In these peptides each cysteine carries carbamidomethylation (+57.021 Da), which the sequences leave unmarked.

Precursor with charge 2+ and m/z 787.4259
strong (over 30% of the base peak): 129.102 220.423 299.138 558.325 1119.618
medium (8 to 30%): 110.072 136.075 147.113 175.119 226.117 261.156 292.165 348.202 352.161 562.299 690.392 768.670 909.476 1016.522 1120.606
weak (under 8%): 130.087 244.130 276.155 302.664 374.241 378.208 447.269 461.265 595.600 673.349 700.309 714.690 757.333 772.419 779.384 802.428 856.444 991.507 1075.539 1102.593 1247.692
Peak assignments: 110.07 [immonium H] | 129.10 [y_1-H2O] | 130.09 [y_1-NH3] | 136.08 [immonium Y] | 147.11 [y_1] | 244.13 [y_2-NH3] | 261.16 [y_2] | 292.17 [internal-YK] | 299.14 [a_2] | 348.20 [internal-PLH] | 352.16 [internal-HVD] | 374.24 [y_3] | 447.27 [internal-PLHV] | 461.27 [y_4] | 558.33 [y_5] | 562.30 [internal-PLHVD] | 673.35 [y_6] | 772.42 [y_7] | 802.43 [b_6] | 909.48 [y_8] | 1016.52 [b_8] | 1102.59 [y_10-NH3] | 1119.62 [y_10] | 1247.69 [y_11]
Sequences that fit:
1. YYKPLHVDPSINK, very high, 99%
Modified residues: none
Precursor mass error: +4.6 ppm
Matched intensity: 74%
Backbone bonds with an ion: 10 of 12
From protein: CPSF (Cleavage and polyadenylation specific factor), subunit A, putative (PF3D7_0317700, O77380)
Taxon: Plasmodium falciparum
Neutral mass: 1572.837 Da
Residues the ladder does not order: P4-L5

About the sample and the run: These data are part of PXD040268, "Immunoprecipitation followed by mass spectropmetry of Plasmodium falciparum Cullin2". The sample analysed here came from Plasmodium falciparum 3D7. Sample details: material: asexual blood-stage parasites (saponin-isolated); genotype: PfCullin-2-cDDHA knock-in (HA-tagged); treatment: bait PfCullin-2-HA; extract: anti-HA immunoprecipitate. Proteolytic enzyme: trypsin. Tandem mass spectra were obtained on Q Exactive HF by means of HCD fragmentation.